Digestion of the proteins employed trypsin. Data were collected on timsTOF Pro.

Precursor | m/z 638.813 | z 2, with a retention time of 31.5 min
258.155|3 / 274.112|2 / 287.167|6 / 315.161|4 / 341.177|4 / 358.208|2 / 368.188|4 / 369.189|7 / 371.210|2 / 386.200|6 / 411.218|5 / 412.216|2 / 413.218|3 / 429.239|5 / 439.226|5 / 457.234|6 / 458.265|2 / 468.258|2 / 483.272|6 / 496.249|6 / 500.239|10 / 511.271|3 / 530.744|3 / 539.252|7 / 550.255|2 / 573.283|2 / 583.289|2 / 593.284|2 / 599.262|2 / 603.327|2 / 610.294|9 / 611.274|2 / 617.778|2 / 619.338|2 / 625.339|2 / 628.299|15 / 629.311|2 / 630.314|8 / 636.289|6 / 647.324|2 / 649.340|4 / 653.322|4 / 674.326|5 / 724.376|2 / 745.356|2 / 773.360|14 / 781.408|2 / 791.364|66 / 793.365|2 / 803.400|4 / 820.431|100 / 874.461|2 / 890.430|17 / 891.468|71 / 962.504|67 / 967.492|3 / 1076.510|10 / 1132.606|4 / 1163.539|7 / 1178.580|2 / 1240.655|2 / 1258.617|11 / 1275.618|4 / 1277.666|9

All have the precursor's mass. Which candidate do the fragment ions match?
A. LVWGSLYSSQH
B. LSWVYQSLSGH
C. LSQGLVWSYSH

B, sequence LSWVYQSLSGH. How many b and y ions match? 1 for A, 7 for B and 3 for C.

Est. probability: 99%
Peaks accounted for: 369.19: b3-18, 413.22: y4, 468.26: b4-18, 500.24: y5, 610.29: y6-18, 611.27: y6-17, 628.30: y6, 773.36: y7-18, 791.36: y7, 890.43: y8, 1076.51: y9, 1163.54: y10